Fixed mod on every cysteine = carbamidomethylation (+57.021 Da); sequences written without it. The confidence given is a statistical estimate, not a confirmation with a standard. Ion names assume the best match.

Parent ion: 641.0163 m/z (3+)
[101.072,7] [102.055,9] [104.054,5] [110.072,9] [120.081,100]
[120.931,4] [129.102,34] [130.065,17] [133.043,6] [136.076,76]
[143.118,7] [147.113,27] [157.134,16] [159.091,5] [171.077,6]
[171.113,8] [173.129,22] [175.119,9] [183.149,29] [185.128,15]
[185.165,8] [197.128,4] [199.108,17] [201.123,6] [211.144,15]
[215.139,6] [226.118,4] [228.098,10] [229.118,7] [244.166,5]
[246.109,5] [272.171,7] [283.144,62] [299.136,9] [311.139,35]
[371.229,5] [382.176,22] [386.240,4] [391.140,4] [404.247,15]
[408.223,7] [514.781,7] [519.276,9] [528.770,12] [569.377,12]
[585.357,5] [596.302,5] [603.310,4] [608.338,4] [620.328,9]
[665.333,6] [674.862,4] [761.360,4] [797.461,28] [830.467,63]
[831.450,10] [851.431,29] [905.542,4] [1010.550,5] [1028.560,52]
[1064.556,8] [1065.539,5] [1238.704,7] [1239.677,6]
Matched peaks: 147.113 y1; 404.247 y3; 519.276 y4; 620.328 y5; 830.467 y7; 1028.560 y9; 514.781 y9 2+; 1238.704 y11; 311.139 b2; 382.176 b3; 129.102 y1-H2O; 386.240 y3-H2O; 603.310 y5-NH3; 1010.550 y9-H2O; 665.333 b6-H2O; 283.144 a2; 157.134 int. AL-CO; 171.113 int. TP-CO; 173.129 int. LS-CO; 183.149 int. PL-CO; 185.128 int. AL; 197.128 int. IT-H2O; 199.108 int. TP; 201.123 int. LS; 211.144 int. PL; 215.139 int. IT; 102.055 imm(E); 120.081 imm(F); 136.076 imm(Y)
Peptide: FYALSTPLPTPITN[Deamidated]EKK, very strong
PTMs: deamidation on N14
Calculated mass: 1920.0244 Da
Mass error: +1.4 ppm
Stretches of unproven order: F1-Y2, L4-T6, P7-L8, P9-T10, P11-I12, E15-K16

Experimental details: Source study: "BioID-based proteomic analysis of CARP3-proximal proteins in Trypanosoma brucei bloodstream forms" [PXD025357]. The biological material was derived from Trypanosoma brucei. The sample: material: cells; time: bloodstream form. Digestion: trypsin. The instrument was Q Exactive. Charge deconvolution was applied to those fragments whose charge was readable.